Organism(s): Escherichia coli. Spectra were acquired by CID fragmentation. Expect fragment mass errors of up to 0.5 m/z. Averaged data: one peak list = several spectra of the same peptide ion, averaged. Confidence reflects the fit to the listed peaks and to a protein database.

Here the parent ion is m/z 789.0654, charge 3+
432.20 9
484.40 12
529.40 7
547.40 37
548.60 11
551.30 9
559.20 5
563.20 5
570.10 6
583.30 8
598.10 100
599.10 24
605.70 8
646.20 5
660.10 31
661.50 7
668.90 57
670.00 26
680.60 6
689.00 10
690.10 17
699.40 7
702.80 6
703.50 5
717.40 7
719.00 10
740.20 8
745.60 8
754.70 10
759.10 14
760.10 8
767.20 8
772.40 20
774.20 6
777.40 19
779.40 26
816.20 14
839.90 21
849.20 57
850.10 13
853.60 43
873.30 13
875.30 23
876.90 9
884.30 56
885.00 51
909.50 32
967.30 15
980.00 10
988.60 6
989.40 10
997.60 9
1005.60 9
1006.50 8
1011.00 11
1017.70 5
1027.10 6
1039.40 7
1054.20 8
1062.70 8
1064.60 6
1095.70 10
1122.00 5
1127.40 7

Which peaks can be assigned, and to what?
b5 = 598.10, b6 = 668.90, y17^2+ = 849.20, y18^2+ = 884.30, b17^2+ = 853.60, y5 = 547.40, b18^2+ = 909.50, y6 = 660.10, b6 isotope = 670.00, b5 isotope = 599.10, y17-H2O^2+ = 839.90, b19^2+ = 967.30, y7 = 759.10, y8 = 816.20, y9 = 873.30, b20^2+ = 1011.00, y5 isotope = 548.60, b13^2+ = 689.00, b22^2+ = 1095.70, y11^2+ = 551.30, y4 = 432.20, b11^2+ = 583.30, y7 isotope = 760.10, b21^2+ = 1039.40, y22^2+ = 1127.40

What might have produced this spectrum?
  Q(pyro)VC(cam)NLADPVGQVIDGGVLDSGLR, probability 0.99

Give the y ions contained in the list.
y4, y5, y6, y7, y8, y9, y11, y17, y18 and y22.

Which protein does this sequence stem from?
Gamma-glutamyl phosphate reductase (proA, P07004), residues 82 to 104.